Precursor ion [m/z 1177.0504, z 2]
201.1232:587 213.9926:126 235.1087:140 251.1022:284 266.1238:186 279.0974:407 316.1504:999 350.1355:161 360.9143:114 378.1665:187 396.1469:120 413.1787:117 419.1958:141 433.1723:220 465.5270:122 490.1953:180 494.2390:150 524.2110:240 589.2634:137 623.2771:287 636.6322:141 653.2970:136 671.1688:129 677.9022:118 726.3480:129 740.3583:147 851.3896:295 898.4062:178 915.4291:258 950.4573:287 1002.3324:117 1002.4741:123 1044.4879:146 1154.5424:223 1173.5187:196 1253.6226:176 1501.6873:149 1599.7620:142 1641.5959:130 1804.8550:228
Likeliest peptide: TVDYAGFVDLVEEHQVNSW[Dioxidation]L
How sure: uncertain
Next best: none
Observed mass: 2352.086 Da
Explained peaks: 915.43 -> y7 | 1044.49 -> y8 | 1173.52 -> y9 | 1599.76 -> y13 | 201.12 -> b2 | 316.15 -> b3 | 1002.47 -> b18 2+ | 419.20 -> y3-H2O | 898.41 -> y7-NH3 | 589.26 -> b6-H2O | 350.14 -> internal DYA | 378.17 -> internal VDY | 494.24 -> internal EHQV | 524.21 -> internal EEHQ

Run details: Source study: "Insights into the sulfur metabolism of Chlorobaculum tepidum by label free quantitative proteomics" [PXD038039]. The sample under study is from Chlorobaculum tepidum TLS. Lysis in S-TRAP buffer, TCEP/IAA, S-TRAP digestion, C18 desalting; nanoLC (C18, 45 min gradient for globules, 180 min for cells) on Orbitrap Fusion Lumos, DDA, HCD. Sample conditions: material: whole cell lysate; time: 20 hours post incubation. The digest was prepared with trypsin. Precursor fragmentation: HCD.